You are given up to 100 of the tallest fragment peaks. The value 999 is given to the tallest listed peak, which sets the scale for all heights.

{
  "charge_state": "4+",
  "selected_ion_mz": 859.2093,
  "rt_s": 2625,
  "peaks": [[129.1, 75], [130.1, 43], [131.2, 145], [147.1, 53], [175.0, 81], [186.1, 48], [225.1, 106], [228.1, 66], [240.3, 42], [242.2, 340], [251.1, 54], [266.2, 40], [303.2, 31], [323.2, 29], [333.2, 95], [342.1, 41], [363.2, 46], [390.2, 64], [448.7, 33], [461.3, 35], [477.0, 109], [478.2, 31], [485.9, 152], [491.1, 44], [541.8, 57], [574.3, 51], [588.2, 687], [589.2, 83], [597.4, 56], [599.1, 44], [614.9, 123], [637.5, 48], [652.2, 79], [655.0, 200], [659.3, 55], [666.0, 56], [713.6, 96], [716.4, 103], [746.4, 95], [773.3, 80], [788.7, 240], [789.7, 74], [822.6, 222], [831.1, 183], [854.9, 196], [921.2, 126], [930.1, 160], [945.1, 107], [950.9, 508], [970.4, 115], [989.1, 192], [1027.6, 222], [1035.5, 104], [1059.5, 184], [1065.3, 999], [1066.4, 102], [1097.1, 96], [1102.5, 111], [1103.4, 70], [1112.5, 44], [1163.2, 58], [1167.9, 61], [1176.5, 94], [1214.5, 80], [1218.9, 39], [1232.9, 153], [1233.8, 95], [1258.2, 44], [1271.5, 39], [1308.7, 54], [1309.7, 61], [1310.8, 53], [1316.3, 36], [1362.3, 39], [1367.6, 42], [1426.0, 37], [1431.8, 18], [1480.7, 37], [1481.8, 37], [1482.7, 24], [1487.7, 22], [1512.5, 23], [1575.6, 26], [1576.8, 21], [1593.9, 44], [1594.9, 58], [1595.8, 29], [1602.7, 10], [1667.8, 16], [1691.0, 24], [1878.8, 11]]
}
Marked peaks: y1 +K at 147.1, y3 +GE at 333.2, y4 +Q at 461.3, y5 +L at 574.3, y6(2+) +A at 323.2, y7 +T at 746.4, y9 +HS at 970.4, y9(2+) at 485.9, y12 +PQI at 1308.7, y12(2+) at 655.0, y15(2+) +GPL at 788.7, y18(3+) +LHK at 652.2, y26(3+) at 950.9, y27(3+) +D at 989.1, y28(3+) +D at 1027.6, y29(3+) +L at 1065.3, b2 +LQ at 242.2, b13 at 1480.7, b14 +L at 1593.9, b16(2+) +HK at 930.1, b21(2+) at 1176.5, b22(2+) +I at 1232.9, b22(3+) at 822.6, y1-H2O at 129.1, b2-NH3 at 225.1, y17(2+) or b16-H2O(2+) at 921.2, parent-H2O(4+) at 854.9, b13+i at 1481.8
Best hit: LQLDDPSRVQQAELHKGPLPQIHSTALQGEK (0.99)
Mods: none; Elemental formula: C149H245N45O48; Precursor mass error: -1.0 ppm; Intensity explained: 51%; Cleavages seen: 16 of 30; Species: Xenopus laevis; Observed mass: 3432.808 Da; Order not fixed by the main ion series: L1-Q2, P6-E13, H15-K16, G17-L19, P20-Q21, H23-S24, G29-E30

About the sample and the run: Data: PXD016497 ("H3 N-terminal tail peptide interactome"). Organism of origin: Xenopus laevis. Sample conditions: material: egg extract; extract: biotinylated H3.3 N-terminal tail peptide pull-down, streptavidin beads. Proteolysis: trypsin. The mass spectrometer used was Orbitrap Fusion, with HCD as the fragmentation method. The fragment scans are low resolution (about ±0.5 m/z).